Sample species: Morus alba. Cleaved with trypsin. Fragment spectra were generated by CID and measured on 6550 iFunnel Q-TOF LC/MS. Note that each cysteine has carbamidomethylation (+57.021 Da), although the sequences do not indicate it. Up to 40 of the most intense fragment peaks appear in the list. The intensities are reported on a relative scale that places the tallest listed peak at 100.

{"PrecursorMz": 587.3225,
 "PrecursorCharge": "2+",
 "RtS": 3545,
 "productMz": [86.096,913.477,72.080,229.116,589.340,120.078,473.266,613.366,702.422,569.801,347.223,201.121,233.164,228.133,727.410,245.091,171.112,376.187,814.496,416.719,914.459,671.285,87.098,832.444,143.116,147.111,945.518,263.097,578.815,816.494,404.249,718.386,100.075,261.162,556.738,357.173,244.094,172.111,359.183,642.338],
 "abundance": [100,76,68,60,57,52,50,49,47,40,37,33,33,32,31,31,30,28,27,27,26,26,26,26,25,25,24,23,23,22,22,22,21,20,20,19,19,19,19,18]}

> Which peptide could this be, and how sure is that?
EVLNELESLK (0.99)

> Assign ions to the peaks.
{"72.080": "imm V", "86.096": "imm L/I", "147.111": "y1", "201.121": "a2", "229.116": "b2", "347.223": "y3", "357.173": "LNE internal", "416.719": "y7++", "473.266": "y8++", "578.815": "parent-NH3++", "589.340": "y5", "718.386": "y6", "832.444": "y7", "914.459": "b8", "945.518": "y8"}

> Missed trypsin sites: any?
No missed cleavages.

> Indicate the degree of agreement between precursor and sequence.
By calculation the m/z is 587.3217, which means an error of +1.3 ppm.

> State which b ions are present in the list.
b2 and b8.